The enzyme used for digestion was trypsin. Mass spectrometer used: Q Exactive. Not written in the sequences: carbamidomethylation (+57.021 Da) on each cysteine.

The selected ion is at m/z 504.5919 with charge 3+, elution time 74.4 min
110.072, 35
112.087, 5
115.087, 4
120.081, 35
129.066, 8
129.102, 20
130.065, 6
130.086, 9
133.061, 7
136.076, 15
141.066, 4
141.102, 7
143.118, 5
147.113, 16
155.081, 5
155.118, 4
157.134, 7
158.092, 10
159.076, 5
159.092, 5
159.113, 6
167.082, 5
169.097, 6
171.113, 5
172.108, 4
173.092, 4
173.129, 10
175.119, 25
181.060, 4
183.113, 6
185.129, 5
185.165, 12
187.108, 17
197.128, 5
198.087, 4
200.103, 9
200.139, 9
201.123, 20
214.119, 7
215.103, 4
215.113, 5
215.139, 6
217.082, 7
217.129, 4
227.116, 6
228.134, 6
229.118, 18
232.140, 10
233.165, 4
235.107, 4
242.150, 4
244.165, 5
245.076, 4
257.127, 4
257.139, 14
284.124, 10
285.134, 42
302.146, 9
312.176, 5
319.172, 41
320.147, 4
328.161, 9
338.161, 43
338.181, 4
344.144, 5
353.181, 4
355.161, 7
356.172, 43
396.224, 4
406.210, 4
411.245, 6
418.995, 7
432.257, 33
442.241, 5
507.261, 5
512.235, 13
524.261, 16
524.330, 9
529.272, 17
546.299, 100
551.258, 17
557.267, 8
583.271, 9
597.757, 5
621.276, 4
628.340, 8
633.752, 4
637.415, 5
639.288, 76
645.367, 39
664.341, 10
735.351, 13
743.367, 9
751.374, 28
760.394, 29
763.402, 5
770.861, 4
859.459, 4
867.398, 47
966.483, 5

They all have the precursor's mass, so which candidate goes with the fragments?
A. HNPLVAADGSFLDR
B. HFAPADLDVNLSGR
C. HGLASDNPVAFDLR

Final answer: B, HFAPADLDVNLSGR. Matched ions (b and y): 2 for A, 14 for B and 1 for C.

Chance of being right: 0.99
Peak labels:
* 110.07 = imm. H
* 112.09 = imm. R-NH3
* 120.08 = imm. F
* 141.10 = internal AP-CO
* 158.09 = y1-NH3
* 169.10 = internal AP
* 173.13 = internal LS-CO
* 175.12 = y1
* 183.11 = internal LS-H2O
* 187.11 = internal DV-CO
* 200.14 = internal NL-CO
* 201.12 = internal LS
* 214.12 = internal VN
* 215.10 = internal DV
* 215.11 = y2-NH3
* 227.12 = b4++
* 228.13 = internal NL
* 229.12 = internal DL
* 232.14 = y2
* 257.14 = a2
* 284.12 = internal PAD
* 285.13 = b2
* 302.15 = y3-NH3
* 319.17 = y3
* 320.15 = b6++
* 338.16 = b3-H2O
* 344.14 = internal DLD
* 355.16 = internal APAD
* 356.17 = b3
* 432.26 = y4
* 512.24 = internal PADLD
* 524.26 = b5
* 529.27 = y5-NH3
* 546.30 = y5
* 621.28 = b6-H2O
* 628.34 = y6-NH3
* 639.29 = b6
* 645.37 = y6
* 743.37 = y7-NH3
* 760.39 = y7
* 867.40 = b8